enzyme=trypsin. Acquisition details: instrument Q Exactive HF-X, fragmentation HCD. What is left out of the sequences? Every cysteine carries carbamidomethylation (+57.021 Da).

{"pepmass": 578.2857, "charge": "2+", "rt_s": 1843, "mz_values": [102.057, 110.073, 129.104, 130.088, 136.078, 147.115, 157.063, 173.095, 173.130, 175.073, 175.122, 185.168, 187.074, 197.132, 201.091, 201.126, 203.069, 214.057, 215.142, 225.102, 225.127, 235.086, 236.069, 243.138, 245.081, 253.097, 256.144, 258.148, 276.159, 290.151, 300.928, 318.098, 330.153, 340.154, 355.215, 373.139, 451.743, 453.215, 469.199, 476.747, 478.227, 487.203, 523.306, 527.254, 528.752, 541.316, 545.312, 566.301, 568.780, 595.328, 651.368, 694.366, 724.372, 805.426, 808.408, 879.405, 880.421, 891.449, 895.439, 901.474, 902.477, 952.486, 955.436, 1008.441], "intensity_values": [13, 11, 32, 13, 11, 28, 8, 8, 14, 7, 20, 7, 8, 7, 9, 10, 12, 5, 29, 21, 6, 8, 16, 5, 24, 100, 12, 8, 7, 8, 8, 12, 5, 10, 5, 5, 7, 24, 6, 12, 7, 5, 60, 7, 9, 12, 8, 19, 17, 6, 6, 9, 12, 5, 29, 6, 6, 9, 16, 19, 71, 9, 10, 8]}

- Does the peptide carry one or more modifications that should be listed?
  Yes. Modification list: oxidation on M3.

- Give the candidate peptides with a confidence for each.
  VTM[Oxidation]NQIYDR [99%]

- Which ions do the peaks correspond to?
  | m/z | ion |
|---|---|
| 136.078 | imm Y |
| 173.130 | a2+ |
| 175.122 | y1+ |
| 201.126 | b2+ |
| 290.151 | y2+ |
| 330.153 | b3-H2O+ |
| 453.215 | y3+ |
| 478.227 | y7++ |
| 528.752 | y8++ |
| 566.301 | y4+ |
| 694.366 | y5+ |
| 808.408 | y6+ |
| 891.449 | y7-CH4SO+ |
| 955.436 | y7+ |